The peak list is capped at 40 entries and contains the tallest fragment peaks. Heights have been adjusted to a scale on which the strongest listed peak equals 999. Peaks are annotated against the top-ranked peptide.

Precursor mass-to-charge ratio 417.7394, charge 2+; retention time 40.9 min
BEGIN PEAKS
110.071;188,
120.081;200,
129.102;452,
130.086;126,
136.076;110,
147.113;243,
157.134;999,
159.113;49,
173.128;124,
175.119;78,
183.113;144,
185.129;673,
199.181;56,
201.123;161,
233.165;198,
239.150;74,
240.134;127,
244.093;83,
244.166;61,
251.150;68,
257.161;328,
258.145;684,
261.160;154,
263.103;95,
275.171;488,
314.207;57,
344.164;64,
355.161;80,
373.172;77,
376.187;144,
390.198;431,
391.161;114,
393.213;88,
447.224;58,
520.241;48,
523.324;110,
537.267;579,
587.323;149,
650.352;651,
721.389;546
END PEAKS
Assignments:
147.113  y1
275.171  y2
390.198  y3
537.267  y4
650.352  y5
721.389  y6
185.129  b2
129.102  y1-H2O
130.086  y1-NH3
257.161  y2-H2O
258.145  y2-NH3
373.172  y3-NH3
520.241  y4-NH3
157.134  a2
233.165  internal LF-CO
244.093  internal DQ
261.160  internal LF
263.103  internal FD
376.187  internal LFD
391.161  internal FDQ
447.224  internal ALFD
120.081  Imm-F
Hits:
  LALFDQK, very high
Mods: none; Monoisotopic mass: 833.4647 Da; Matched intensity: 80%; Cleavages seen: 6 of 6; Species: Sulfurospirillum multivorans; Stretches of unproven order: none

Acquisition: Organisms in this study: Sulfurospirillum multivorans and Sulfurospirillum cavolei NBRC 109482. Sample details: material: cells; extract: crude extract, short SDS gel cleanup. Digest: trypsin. MS2 spectra: HCD, acquired on Orbitrap Fusion.